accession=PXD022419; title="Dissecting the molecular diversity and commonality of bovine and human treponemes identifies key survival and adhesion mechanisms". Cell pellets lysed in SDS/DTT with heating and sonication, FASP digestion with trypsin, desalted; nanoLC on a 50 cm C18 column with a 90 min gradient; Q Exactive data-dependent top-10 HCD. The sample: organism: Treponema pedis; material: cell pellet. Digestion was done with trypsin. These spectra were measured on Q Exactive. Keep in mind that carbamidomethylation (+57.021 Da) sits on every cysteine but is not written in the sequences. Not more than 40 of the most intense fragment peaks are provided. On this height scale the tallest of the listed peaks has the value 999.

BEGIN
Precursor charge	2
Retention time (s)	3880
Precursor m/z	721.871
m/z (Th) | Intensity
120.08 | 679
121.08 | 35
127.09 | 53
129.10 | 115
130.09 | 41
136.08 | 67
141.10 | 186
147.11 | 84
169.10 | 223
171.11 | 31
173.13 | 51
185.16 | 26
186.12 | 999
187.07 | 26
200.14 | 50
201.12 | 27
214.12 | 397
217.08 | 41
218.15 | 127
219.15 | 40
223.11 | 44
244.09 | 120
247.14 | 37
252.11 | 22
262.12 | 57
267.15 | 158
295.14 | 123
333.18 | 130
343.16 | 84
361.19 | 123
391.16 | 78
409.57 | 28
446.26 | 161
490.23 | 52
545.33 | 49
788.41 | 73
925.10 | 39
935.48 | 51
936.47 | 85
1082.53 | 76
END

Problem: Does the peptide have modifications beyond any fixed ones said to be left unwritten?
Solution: Modifications to report: none.

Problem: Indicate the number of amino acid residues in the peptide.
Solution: Residues: 12.

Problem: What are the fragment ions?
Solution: 186.12: a(2), 214.12: b(2), 446.26: y(4), 267.15: int(FF-CO), 333.18: y(3), 218.15: y(2), 361.19: b(3), 295.14: int(FF), 244.09: int(NE), 129.10: y(1)-H2O, 147.11: y(1), 343.16: int(NEV), 391.16: int(FNE), 788.41: y(7), 262.12: int(FN), 490.23: int(FNEV), 935.48: y(8), 200.14: y(2)-H2O, 545.33: y(5), 130.09: y(1)-NH3, 219.15: int(VF-CO), 247.14: int(VF), 201.12: y(2)-NH3, 187.07: int(DA)

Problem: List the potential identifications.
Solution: NVFFFNEVLDAK
Match confidence: 0.99

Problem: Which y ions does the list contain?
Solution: y1, y2, y3, y4, y5, y7 and y8.

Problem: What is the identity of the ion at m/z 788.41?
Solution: It is y(7) at m/z 788.41: the last 7 residues (NEVLDAK), charge 1+.